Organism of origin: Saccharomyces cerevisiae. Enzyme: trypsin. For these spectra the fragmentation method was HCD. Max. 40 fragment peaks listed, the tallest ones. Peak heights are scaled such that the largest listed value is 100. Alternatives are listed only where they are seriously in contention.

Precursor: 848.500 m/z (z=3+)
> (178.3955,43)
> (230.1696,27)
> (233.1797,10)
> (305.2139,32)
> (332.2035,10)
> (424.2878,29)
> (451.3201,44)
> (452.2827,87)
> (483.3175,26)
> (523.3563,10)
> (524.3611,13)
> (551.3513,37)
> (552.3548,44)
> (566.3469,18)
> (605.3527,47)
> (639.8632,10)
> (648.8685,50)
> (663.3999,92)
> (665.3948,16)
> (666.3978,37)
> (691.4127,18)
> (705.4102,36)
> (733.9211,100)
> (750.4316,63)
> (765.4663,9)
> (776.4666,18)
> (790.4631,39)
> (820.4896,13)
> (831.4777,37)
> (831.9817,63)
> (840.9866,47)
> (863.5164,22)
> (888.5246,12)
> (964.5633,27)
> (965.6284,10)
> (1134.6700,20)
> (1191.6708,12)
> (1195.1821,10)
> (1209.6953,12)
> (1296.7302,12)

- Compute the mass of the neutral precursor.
  Using (m/z − 1.00728) × 3, the mass is 2542.478 Da.

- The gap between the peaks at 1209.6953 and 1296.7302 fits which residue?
  Taking the difference yields 87.0349, in agreement with serine (S), residue mass 87.0320.

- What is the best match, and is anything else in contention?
  [+304.2071]-K[+304.2071]LDEDSIGLTLSPDK[+304.2071]
Conf.: 0.99

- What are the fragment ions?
  451.3201 = y1 +K[+304.2071] | 566.3469 = y2 +D | 663.3999 = y3 +P | 332.2035 = y3 2+ | 750.4316 = y4 +S | 863.5164 = y5 +L | 964.5633 = y6 +T | 1134.6700 = y8 +GL | 965.6284 = b3 +[+304.2071]-K[+304.2071]LD | 483.3175 = b3 2+ | 1209.6953 = b5 +ED | 605.3527 = b5 2+ | 1296.7302 = b6 +S | 648.8685 = b6 2+ | 705.4102 = b7 2+ +I | 733.9211 = b8 2+ +G | 790.4631 = b9 2+ +L | 840.9866 = b10 2+ +T | 639.8632 = b6-H2O 2+ | 831.9817 = b10-H2O 2+ | 888.5246 = b11-H2O 2+ | 305.2139 = tag ion

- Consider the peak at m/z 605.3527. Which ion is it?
  That's b5 2+ at m/z 605.3527, in other words the first 5 residues (KLDED), charge 2+.

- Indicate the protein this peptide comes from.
  rRNA-processing protein EFG1 (EFG1, Q3E705), residues 188 to 202.

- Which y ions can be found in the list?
  y1, y2, y3, y4, y5, y6 and y8.

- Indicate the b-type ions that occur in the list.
  b3, b5, b6, b7, b8, b9 and b10.